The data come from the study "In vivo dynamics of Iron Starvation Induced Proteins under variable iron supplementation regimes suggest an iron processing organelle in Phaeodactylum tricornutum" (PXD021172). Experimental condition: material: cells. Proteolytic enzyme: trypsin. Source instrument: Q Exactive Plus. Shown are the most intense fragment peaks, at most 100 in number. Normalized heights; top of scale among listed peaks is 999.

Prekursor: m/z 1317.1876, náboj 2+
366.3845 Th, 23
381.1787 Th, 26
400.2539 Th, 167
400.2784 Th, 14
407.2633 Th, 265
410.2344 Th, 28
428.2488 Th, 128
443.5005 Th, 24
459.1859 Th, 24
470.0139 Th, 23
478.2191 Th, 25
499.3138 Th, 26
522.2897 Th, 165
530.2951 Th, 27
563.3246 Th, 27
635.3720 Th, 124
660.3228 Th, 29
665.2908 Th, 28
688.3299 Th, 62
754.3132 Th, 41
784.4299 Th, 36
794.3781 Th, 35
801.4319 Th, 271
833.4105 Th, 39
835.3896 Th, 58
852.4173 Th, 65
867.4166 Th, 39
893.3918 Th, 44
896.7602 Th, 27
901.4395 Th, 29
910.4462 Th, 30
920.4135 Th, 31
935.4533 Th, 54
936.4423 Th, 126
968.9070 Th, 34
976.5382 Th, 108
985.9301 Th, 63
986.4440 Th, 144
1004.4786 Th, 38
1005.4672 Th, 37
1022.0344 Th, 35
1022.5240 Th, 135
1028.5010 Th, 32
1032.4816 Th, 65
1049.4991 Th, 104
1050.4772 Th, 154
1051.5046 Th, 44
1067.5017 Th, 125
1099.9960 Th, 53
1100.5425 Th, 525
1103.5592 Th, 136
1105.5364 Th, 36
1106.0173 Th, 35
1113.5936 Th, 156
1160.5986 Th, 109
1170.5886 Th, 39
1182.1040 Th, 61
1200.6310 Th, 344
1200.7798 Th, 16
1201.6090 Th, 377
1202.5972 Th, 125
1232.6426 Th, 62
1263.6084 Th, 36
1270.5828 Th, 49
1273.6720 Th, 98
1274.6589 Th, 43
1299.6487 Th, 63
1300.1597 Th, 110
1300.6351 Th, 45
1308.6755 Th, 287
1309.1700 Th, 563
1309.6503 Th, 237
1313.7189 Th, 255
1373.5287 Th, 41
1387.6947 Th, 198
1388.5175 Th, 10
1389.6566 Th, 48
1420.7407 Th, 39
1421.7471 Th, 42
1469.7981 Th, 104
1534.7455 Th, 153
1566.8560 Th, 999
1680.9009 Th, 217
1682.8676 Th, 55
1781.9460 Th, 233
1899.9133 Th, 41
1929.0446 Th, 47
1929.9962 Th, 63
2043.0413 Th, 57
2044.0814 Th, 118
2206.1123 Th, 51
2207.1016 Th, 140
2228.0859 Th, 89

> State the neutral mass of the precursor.
By the relation M = (m/z − 1.00728) × 2, M is 2632.361 Da.

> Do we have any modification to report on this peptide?
Modifications to report: none.

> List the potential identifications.
GLTGVYNFTNPGVISHNQVLDLFK
Posterior probability: 0.99

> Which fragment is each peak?
y_14 = 1566.8560, precursor-NH3²⁺ iso1 = 1309.1700, y_10 = 1200.6310, precursor-NH3²⁺ = 1308.6755, y_3 = 407.2633, y_11 = 1313.7189, y_16 = 1781.9460, y_15 = 1680.9009, a_5 = 400.2539, y_4 = 522.2897, y_9 = 1113.5936, b_10-NH3 = 1050.4772, y_19²⁺ = 1103.5592, b_5 = 428.2488, b_9-NH3 = 936.4423, b_10 = 1067.5017, y_5 = 635.3720, y_8 = 976.5382, b_10-H2O = 1049.4991, y_13 = 1469.7981, b_8 = 852.4173, b_7-NH3 = 688.3299, b_8-NH3 = 835.3896, y_18 = 2043.0413, b_9-H2O = 935.4533, y_19 = 2206.1123, b_18 = 1899.9133, b_22²⁺ = 1170.5886, b_21-NH3²⁺ = 1105.5364, y_18²⁺ = 1022.0344, b_5-H2O = 410.2344